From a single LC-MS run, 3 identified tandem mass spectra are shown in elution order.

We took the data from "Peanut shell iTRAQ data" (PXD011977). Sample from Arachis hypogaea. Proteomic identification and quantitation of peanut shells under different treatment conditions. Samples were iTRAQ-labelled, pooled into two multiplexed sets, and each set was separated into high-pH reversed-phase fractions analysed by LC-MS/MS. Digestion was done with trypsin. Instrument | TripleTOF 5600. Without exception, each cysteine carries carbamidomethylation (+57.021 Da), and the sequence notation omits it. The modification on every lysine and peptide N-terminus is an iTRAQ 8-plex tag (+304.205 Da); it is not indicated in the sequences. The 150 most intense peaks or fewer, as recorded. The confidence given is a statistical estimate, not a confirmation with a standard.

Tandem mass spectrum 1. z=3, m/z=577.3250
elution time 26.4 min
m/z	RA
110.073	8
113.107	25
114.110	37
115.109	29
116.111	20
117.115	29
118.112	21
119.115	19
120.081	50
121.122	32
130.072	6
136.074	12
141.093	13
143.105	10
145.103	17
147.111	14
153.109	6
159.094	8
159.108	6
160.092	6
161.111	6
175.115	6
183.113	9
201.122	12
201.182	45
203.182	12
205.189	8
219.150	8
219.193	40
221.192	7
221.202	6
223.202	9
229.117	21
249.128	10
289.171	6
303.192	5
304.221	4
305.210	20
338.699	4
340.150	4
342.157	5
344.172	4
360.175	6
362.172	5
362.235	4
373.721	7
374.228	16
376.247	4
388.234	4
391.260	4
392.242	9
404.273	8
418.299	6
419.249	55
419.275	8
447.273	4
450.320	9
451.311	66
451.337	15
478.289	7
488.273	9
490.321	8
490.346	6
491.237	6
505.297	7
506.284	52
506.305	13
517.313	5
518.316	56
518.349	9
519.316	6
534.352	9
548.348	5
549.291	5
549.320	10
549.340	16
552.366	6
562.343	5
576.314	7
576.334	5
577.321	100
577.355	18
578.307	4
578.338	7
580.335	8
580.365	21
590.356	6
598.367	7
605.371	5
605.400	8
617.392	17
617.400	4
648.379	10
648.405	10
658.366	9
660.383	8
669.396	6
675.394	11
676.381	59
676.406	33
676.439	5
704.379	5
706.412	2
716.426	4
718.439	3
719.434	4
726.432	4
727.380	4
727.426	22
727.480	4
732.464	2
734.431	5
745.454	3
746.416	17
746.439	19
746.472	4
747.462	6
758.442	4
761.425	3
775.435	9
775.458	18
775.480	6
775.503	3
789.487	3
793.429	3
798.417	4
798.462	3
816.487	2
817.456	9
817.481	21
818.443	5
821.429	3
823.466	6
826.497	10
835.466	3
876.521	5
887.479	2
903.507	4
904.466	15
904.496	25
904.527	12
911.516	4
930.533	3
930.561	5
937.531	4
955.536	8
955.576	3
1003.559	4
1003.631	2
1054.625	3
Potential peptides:
#1 SNAVVEVFEK (99%)
Mods: only the fixed ones; Explained intensity: 32%; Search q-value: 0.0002
Fragment assignments: 451.311 y1; 580.365 y2; 727.426 y3; 826.497 y4; 955.536 y5; 1054.625 y6; 392.242 b1; 506.284 b2; 676.381 b4; 775.458 b5; 904.496 b6; 1003.559 b7; 562.343 y2-H2O; 937.531 y5-H2O; 488.273 b2-H2O; 658.366 b4-H2O; 758.442 b5-NH3; 887.479 b6-NH3; 549.320 a3; 747.462 a5; 305.210 intact tag; 113.107 tag reporter; 114.110 tag reporter; 115.109 tag reporter; 116.111 tag reporter; 117.115 tag reporter; 118.112 tag reporter; 119.115 tag reporter; 121.122 tag reporter

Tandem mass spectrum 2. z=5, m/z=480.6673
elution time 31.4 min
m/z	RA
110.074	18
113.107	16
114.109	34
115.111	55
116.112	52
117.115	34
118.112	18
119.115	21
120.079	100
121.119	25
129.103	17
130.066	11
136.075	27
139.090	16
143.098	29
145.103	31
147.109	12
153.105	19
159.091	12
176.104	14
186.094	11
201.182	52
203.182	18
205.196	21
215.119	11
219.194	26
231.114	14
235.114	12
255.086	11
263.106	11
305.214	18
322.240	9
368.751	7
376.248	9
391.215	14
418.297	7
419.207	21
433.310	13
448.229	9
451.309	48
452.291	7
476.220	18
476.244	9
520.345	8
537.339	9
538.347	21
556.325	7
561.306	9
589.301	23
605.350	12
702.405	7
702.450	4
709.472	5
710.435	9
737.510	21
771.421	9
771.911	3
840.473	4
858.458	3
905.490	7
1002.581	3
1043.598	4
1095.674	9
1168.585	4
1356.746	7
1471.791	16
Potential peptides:
#1 KLEDDFDAFTASK (99%)
Mods: only the fixed ones; Explained intensity: 38%; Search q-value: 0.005
Fragment assignments: 451.309 y1; 538.347 y2; 710.435 y4; 737.510 b1; 605.350 b5++; 1356.746 b6; 1471.791 b7; 771.911 b8++; 433.310 y1-H2O; 520.345 y2-H2O; 840.473 y5-NH3; 305.214 intact tag; 113.107 tag reporter; 114.109 tag reporter; 115.111 tag reporter; 116.112 tag reporter; 117.115 tag reporter; 118.112 tag reporter; 119.115 tag reporter; 121.119 tag reporter

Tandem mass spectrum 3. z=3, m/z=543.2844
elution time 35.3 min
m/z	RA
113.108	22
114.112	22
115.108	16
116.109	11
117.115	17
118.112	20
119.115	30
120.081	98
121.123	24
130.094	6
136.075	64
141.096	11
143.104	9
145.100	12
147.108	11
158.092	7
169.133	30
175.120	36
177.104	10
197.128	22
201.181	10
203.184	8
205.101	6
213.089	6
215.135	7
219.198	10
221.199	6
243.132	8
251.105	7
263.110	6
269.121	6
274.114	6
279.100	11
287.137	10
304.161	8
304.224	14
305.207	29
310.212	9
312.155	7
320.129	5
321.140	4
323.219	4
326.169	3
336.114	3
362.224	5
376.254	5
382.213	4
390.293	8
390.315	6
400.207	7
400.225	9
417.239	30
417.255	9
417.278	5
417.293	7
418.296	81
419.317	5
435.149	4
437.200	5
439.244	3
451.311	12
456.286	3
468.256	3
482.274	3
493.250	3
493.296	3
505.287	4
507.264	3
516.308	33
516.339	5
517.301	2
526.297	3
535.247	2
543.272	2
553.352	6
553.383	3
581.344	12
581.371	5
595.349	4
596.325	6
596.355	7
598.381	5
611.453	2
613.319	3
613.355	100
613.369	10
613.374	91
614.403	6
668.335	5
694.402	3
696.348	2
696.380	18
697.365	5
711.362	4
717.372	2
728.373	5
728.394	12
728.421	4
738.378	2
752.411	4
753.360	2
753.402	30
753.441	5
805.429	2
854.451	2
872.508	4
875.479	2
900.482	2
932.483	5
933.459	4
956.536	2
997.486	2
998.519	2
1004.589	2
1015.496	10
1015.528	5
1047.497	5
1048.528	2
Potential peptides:
#1 LYDGFDPVLER (99%)
Mods: only the fixed ones; Explained intensity: 46%; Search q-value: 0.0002
Fragment assignments: 175.120 y1; 304.161 y2; 417.239 y3; 516.308 y4; 613.369 y5; 728.394 y6; 875.479 y7; 932.483 y8; 1047.497 y9; 418.296 b1; 581.371 b2; 696.380 b3; 753.402 b4; 900.482 b5; 1015.496 b6; 158.092 y1-NH3; 287.137 y2-NH3; 400.225 y3-NH3; 595.349 y5-H2O; 596.325 y5-NH3; 711.362 y6-NH3; 997.486 b6-H2O; 390.293 a1; 553.352 a2; 310.212 int PVL; 312.155 int DPV; 336.114 int YDG; 435.149 int DGFD; 136.075 immonium Y; 305.207 intact tag; 113.108 tag reporter; 114.112 tag reporter; 115.108 tag reporter; 116.109 tag reporter; 117.115 tag reporter; 118.112 tag reporter; 119.115 tag reporter; 121.123 tag reporter